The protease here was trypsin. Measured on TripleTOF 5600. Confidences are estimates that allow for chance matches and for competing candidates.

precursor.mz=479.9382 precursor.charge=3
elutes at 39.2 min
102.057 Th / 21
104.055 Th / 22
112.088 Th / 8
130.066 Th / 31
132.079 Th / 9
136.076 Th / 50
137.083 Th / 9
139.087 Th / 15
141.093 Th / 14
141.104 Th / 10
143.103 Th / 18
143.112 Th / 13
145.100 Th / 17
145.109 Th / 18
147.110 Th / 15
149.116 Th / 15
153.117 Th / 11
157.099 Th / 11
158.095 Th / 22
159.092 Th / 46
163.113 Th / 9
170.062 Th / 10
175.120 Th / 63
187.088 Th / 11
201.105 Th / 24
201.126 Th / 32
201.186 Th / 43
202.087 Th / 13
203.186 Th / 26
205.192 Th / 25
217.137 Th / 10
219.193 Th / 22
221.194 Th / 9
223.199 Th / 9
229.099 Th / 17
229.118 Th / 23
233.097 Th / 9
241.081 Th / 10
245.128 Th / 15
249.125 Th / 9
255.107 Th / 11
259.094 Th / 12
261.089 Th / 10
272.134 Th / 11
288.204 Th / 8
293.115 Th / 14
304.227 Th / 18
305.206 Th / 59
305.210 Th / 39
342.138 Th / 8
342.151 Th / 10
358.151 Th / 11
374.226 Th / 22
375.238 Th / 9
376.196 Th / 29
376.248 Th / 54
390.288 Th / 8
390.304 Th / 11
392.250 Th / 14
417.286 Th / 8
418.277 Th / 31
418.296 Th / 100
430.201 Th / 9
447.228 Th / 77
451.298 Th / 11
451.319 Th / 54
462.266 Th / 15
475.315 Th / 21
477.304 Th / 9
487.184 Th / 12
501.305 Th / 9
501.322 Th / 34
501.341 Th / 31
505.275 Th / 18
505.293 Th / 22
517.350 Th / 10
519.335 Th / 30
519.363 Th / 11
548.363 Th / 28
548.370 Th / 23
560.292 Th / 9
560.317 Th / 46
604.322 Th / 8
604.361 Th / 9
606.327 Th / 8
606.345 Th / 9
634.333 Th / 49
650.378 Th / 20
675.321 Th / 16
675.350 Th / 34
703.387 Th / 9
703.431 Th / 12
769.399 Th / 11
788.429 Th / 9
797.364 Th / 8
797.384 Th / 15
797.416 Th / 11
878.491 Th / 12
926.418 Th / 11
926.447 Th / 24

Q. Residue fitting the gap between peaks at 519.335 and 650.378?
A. Between the peaks lies a gap of 131.043, matching methionine (M), for which the residue mass is 131.040.

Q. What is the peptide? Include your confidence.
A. (itraq8)-LTMLDIASNR
How sure: 99%
Other possibilities: none close

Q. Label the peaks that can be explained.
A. 418.296 = b(1)+ | 447.228 = y(4)+ | 175.120 = y(1)+ | 560.317 = y(5)+ | 305.210 = whole tag | 675.350 = y(6)+ | 501.341 = b(2)-H2O+ | 519.335 = b(2)+ | 376.196 = y(3)+ | 104.055 = imm(M) | 158.095 = y(1)-NH3+ | 650.378 = b(3)+ | 878.491 = b(5)+ | 390.304 = a(1)+ | 272.134 = y(2)-NH3+ | 788.429 = y(7)+ | 430.201 = y(4)-NH3+ | 112.088 = imm(R-NH3)